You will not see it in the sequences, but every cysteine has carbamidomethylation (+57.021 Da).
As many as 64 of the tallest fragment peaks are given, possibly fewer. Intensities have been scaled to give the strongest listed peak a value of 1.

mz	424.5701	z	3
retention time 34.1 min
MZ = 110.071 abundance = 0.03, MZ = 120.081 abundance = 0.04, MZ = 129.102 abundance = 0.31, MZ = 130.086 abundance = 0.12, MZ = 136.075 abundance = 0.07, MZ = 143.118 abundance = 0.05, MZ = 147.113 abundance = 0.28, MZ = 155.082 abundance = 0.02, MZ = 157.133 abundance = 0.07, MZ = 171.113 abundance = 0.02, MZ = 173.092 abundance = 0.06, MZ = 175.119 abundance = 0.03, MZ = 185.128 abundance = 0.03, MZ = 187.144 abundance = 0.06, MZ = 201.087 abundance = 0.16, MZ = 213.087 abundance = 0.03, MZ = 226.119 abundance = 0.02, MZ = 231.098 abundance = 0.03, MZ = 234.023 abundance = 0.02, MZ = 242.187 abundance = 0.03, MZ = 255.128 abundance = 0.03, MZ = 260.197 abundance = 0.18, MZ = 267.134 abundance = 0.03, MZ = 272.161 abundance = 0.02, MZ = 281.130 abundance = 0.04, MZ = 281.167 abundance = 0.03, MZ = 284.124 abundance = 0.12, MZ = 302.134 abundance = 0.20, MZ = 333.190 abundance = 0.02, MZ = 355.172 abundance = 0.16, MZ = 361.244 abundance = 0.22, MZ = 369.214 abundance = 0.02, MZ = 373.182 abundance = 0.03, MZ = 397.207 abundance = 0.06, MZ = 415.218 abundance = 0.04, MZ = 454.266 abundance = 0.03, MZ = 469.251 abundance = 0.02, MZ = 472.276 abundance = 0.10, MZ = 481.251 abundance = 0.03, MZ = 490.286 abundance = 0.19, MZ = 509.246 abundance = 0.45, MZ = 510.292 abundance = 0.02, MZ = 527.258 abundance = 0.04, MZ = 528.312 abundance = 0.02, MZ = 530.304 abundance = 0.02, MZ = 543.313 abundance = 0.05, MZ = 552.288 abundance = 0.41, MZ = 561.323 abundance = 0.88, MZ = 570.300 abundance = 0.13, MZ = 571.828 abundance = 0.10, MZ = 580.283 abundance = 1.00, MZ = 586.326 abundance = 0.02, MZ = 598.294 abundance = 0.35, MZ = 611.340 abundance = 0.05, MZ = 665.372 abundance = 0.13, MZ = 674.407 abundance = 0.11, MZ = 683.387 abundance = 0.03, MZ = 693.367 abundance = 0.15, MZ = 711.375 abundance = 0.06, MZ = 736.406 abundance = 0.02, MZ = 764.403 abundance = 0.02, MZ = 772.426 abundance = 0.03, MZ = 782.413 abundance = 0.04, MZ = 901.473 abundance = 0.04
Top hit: ESRPGAIAETLK 99%
Modifications: none | Molecular formula: C54H94N16O19 | Intensity explained: 82%
Peak annotations:
mz,ion
580.283,b6-H2O
561.323,y5
509.246,b5-H2O
598.294,b6
129.102,y1-H2O
147.113,y1
361.244,y3
302.134,internal AET
490.286,y4
260.197,y2
201.087,internal AE
355.172,b3-H2O
693.367,b7-H2O
570.300,a6
284.124,internal AET-H2O
130.086,y1-NH3
674.407,y6
472.276,y4-H2O
571.828,y11++
157.133,internal AI-CO
711.375,b7
173.092,internal AE-CO
543.313,y5-H2O
415.218,internal IAET
782.413,b8
527.258,b5
373.182,b3
185.128,internal AI
683.387,a7
213.087,internal ET-H2O
231.098,internal ET
242.187,y2-H2O
255.128,b5-H2O++
281.167,y5++
272.161,y5-H2O++
155.082,internal PG
764.403,b8-H2O
226.119,internal PGA
528.312,y10++

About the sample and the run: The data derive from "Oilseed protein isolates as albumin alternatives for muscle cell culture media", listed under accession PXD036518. Digest: trypsin. Instrument used: Orbitrap Exploris 480. Fragmentation used: HCD.